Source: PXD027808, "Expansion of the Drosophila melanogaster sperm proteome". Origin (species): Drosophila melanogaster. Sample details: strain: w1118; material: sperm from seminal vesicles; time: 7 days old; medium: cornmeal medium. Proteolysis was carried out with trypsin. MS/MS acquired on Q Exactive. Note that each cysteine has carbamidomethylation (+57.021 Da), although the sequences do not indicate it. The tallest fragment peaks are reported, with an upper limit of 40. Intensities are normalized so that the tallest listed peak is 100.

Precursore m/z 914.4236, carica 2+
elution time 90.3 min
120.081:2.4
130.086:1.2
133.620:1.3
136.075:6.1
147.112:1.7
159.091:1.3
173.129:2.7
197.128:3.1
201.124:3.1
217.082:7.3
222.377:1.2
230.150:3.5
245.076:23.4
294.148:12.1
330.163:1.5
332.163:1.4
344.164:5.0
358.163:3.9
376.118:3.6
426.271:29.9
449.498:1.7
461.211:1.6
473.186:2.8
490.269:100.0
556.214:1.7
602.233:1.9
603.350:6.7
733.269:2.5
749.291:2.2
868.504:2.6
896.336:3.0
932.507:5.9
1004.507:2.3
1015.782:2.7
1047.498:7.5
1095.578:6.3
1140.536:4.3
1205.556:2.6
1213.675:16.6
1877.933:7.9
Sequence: DELDEMYSELIPVM(+15.99)K (99%)
PTMs: oxidation on M14
Formula: C79H126N16O29S2
Calculated monoisotopic mass: 1826.8318 Da
Share of listed intensity explained: 78%
Bonds covered: 10 of 14
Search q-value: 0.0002
Observed mass: 1826.833 Da
Residues whose order the peaks leave open: D1-E2, S8-L10, P12-V13
Fragment matches:
120.081:2.4 = n/a
130.086:1.2 = y1-NH3
133.620:1.3 = n/a
136.075:6.1 = imm(Y)
147.112:1.7 = y1
159.091:1.3 = n/a
173.129:2.7 = n/a
197.128:3.1 = PV internal
201.124:3.1 = n/a
217.082:7.3 = a2
222.377:1.2 = n/a
230.150:3.5 = y2-CH4SO
245.076:23.4 = b2
294.148:12.1 = y2
330.163:1.5 = a3
332.163:1.4 = n/a
344.164:5.0 = PVM(+15.99) internal
358.163:3.9 = b3
376.118:3.6 = DEM internal
426.271:29.9 = y4-CH4SO
449.498:1.7 = n/a
461.211:1.6 = n/a
473.186:2.8 = b4
490.269:100.0 = y4
556.214:1.7 = n/a
602.233:1.9 = b5
603.350:6.7 = y5
733.269:2.5 = b6
749.291:2.2 = n/a
868.504:2.6 = n/a
896.336:3.0 = b7
932.507:5.9 = y8
1004.507:2.3 = n/a
1015.782:2.7 = n/a
1047.498:7.5 = n/a
1095.578:6.3 = y9
1140.536:4.3 = n/a
1205.556:2.6 = n/a
1213.675:16.6 = n/a
1877.933:7.9 = n/a